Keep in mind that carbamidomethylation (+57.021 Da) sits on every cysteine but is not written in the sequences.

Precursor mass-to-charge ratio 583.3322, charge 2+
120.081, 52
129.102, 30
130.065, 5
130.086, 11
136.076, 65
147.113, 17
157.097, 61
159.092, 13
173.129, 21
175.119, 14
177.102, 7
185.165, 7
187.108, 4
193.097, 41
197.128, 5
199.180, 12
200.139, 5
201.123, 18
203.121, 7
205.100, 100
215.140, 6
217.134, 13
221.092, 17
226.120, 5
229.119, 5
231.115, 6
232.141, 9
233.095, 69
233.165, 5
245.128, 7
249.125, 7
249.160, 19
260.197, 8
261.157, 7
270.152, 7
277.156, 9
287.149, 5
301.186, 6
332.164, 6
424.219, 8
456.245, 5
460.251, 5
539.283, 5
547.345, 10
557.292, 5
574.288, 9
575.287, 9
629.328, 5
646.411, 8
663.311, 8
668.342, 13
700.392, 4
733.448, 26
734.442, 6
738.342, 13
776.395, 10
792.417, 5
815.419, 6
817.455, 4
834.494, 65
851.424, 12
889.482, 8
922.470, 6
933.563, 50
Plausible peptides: {"TMVTSVSSLLK": 0.99}
Modifications: none
Theoretical neutral mass: 1164.6424 Da
Mass error: +6.4 ppm
Intensity explained: 39%
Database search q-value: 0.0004
Precursor neutral mass: 1164.650 Da
Residues the ladder does not order: T1-M2, S7-L9
Ion assignments: 147.113 [y1] | 260.197 [y2] | 547.345 [y5] | 646.411 [y6] | 733.448 [y7] | 834.494 [y8] | 933.563 [y9] | 233.095 [b2] | 332.164 [b3] | 129.102 [y1-H2O] | 130.086 [y1-NH3] | 205.100 [a2]

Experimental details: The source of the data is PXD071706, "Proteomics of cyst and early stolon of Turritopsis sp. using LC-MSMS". Sample conditions: organism: Turritopsis sp; material: early stolon; treatment: mechanical injury. Proteins were digested with trypsin. Instrument: LTQ Orbitrap; fragmentation: HCD.